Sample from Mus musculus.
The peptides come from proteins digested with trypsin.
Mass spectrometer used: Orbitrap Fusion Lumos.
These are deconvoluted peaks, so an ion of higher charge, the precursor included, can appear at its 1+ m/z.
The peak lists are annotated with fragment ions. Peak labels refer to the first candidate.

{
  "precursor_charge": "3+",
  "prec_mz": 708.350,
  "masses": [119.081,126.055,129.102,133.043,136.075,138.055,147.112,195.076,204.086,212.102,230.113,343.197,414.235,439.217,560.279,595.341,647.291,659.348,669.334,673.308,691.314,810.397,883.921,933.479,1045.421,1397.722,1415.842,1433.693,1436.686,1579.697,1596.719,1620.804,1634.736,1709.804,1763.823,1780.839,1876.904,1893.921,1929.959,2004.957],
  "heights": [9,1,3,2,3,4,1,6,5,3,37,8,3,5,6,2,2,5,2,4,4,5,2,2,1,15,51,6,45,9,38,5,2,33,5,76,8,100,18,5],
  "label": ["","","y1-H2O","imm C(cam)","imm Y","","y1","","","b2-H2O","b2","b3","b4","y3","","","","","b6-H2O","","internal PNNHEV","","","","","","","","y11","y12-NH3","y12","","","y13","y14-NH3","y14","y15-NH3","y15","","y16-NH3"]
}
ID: TQIAIC[+57.0215]PNNHEVH[+57.0215]IYEK 0.15 / TQIAIC[+57.0215]PNNH[+57.0215]EVHIYEK 0.15 / TQIAIC[+57.0215]PNNHE[+57.0215]VHIYEK 0.05